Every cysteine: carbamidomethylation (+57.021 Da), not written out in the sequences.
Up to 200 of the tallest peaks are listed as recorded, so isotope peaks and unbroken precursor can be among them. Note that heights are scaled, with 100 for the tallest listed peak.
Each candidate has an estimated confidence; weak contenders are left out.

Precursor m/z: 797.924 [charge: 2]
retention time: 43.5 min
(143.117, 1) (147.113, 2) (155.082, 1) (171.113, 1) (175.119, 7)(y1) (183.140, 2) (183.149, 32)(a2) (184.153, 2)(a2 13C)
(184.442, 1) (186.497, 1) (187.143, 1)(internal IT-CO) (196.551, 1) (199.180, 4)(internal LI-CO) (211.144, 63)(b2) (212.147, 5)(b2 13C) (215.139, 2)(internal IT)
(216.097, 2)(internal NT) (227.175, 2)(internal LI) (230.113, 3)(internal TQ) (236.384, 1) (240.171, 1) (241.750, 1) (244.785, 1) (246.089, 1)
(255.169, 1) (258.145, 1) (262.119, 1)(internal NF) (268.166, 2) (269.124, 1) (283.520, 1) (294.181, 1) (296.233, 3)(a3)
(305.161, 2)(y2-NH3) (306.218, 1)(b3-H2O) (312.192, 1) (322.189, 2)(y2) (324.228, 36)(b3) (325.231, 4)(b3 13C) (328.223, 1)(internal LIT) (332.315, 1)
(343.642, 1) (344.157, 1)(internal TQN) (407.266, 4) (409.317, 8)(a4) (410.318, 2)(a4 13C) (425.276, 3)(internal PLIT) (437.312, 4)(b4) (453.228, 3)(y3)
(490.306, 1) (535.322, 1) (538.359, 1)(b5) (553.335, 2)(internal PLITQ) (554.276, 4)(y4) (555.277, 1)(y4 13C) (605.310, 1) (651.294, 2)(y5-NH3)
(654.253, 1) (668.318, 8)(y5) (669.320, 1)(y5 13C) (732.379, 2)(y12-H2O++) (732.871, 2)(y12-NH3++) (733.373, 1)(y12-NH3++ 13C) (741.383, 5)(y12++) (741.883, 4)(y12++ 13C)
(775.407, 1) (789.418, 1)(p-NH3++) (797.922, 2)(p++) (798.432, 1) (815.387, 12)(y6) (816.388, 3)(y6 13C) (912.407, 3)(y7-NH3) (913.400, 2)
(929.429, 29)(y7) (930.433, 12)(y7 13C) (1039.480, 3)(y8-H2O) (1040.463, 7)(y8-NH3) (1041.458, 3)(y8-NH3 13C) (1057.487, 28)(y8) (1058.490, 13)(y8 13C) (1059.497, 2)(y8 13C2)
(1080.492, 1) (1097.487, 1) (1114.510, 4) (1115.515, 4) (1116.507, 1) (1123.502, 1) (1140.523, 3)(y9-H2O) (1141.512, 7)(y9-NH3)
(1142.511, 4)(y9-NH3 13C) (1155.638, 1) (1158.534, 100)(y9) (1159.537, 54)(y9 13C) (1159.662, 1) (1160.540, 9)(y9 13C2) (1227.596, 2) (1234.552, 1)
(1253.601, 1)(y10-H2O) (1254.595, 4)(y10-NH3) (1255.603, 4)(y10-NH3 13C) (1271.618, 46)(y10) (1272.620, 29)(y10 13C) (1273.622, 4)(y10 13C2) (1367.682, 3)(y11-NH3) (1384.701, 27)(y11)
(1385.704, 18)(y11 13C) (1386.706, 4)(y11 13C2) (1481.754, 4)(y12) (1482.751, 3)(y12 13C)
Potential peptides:
  LPLITQNFNTMFR (prob. 99%)
Chemical formula: C73H115N19O19S
Monoisotopic mass: 1593.8337 Da
Explained intensity: 93%
Bond coverage: 12 of 12
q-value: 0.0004
Source protein: Hypothetical lipoprotein (Fjoh_5006, A5F9W8)
Organism: Flavobacterium johnsoniae
Precursor neutral mass: 1593.833 Da
Peptide ends: one end was not made by the enzyme

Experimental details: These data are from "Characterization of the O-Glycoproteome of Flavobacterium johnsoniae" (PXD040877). Source species: Flavobacterium johnsoniae UW101. The sample: strain: UW101; extract: SDS-PAGE gel bands, trypsin digest. Proteolytic enzyme: trypsin. Instrument = Orbitrap Fusion Lumos.